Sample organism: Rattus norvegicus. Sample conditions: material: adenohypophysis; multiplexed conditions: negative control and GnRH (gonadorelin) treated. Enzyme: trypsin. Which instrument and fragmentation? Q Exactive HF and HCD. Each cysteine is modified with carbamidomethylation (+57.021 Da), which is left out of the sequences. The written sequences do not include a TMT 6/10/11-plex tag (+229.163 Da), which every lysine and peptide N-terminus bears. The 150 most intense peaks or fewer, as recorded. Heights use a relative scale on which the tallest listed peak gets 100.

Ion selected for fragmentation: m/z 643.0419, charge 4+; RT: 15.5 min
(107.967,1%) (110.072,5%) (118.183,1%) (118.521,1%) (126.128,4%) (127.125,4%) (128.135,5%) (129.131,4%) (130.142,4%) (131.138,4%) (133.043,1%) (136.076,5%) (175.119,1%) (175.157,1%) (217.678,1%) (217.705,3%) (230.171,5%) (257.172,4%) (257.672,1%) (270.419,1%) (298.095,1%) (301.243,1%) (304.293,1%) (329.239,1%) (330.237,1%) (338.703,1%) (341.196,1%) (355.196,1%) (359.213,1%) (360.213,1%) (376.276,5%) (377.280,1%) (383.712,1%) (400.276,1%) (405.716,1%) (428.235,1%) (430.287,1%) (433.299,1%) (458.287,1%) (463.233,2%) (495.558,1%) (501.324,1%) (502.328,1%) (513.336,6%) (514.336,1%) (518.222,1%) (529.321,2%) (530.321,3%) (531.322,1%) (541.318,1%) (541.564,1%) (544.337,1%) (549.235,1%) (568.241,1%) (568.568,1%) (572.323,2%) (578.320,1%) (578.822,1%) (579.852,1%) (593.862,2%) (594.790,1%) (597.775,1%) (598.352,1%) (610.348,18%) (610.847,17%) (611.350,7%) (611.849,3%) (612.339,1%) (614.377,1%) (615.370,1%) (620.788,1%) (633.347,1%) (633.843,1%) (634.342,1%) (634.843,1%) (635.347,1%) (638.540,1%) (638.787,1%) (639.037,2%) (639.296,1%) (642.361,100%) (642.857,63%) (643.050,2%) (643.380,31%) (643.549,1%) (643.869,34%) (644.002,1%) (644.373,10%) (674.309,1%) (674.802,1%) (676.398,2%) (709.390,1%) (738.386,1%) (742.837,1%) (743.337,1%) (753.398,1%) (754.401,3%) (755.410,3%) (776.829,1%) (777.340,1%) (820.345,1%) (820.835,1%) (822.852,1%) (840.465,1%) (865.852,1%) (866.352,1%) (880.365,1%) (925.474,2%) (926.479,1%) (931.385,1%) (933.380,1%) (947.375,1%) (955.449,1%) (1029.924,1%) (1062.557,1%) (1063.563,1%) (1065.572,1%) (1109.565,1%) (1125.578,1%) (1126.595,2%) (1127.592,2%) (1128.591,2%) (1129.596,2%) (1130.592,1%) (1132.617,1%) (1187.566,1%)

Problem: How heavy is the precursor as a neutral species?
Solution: M = (m/z − 1.00728) × 4 = 2568.138 Da.

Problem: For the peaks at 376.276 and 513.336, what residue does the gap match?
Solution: Between the peaks lies a gap of 137.060, matching histidine (H), for which the residue mass is 137.059.

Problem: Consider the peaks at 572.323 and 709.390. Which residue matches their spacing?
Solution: Observed difference: 137.067. Matching residue: histidine (H). Residue mass: 137.059.

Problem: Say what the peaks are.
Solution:
376.276  y1 +K
513.336  y2 +H
257.172  y2++
676.398  y3 +Y
338.703  y3++
1187.566  y7
674.309  y8++ +C
742.837  y9++ +H
495.558  y9+++
822.852  y10++ +C
880.365  y11++ +D
329.239  b1 +V
458.287  b2 +E
572.323  b3 +N
709.390  b4 +H
355.196  b4++
405.716  b5++ +T
925.474  b6 +D
463.233  b6++
865.852  b12++
947.375  b13++ +Y
776.829  b11-H2O++
301.243  a1
430.287  a2
544.337  a3
638.540  p-H2O++++
638.787  p-NH3++++
110.072  imm(H)
133.043  imm(C(cam))
136.076  imm(Y)
230.171  cleaved tag
126.128  reporter ion
127.125  reporter ion
128.135  reporter ion
129.131  reporter ion
130.142  reporter ion
131.138  reporter ion
257.672  y2++ 13C
377.280  y1 13C
514.336  y2 13C
639.037  p-NH3++++ 13C
743.337  y9++ 13C
866.352  b12++ 13C
926.479  b6 13C

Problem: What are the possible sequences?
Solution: VENHTDCHCSTCYYHK
Probability: 0.99